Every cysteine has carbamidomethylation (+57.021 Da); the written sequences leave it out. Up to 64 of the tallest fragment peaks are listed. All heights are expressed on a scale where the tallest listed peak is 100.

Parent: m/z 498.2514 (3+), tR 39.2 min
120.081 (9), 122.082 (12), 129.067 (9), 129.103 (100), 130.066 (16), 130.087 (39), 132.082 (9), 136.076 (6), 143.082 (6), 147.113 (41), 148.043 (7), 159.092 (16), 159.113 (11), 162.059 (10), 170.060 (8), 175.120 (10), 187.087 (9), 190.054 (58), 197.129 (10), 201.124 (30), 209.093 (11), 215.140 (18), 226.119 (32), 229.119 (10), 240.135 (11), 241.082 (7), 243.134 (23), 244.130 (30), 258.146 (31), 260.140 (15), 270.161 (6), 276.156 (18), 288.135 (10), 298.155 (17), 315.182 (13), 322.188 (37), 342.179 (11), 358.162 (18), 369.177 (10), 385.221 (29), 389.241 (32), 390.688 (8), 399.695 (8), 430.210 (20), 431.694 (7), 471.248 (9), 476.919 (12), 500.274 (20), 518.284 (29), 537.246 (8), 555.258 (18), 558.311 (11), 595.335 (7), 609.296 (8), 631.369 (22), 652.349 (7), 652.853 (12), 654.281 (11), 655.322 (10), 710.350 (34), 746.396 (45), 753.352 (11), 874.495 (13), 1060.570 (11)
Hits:
#1 (ac)-M(ox)DKWKDIELEK: 99%
Monoisotopic mass: 1491.7279 Da; Mass error: +3.0 ppm; Bonds covered: 9 of 10; Source protein: ADP-ribosylation factor GTPase-activating protein 1 (ARFGAP1, Q8N6T3); Location: 64-74; Taxon: Homo sapiens; Observed mass: 1491.732 Da; Stretches of unproven order: D2-K3
What each peak is:
* 129.103 = y1-H2O+
* 130.087 = y1-NH3+
* 147.113 = y1+
* 159.092 = imm(W)
* 162.059 = a1+
* 190.054 = b1+
* 241.082 = b2-CH4SO+
* 258.146 = y2-H2O+
* 276.156 = y2+
* 358.162 = int DIE
* 369.177 = b3-CH4SO+
* 389.241 = y3+
* 430.210 = int DKW
* 431.694 = b6++
* 471.248 = int DIEL
* 476.919 = precursor-CH4SO+++
* 500.274 = y4-H2O+
* 518.284 = y4+
* 555.258 = b4-CH4SO+
* 609.296 = b9++
* 631.369 = y5+
* 652.349 = y10++
* 652.853 = y10++ M+1
* 746.396 = y6+
* 874.495 = y7+
* 1060.570 = y8+

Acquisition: Organism of origin: Homo sapiens. These are HCD spectra.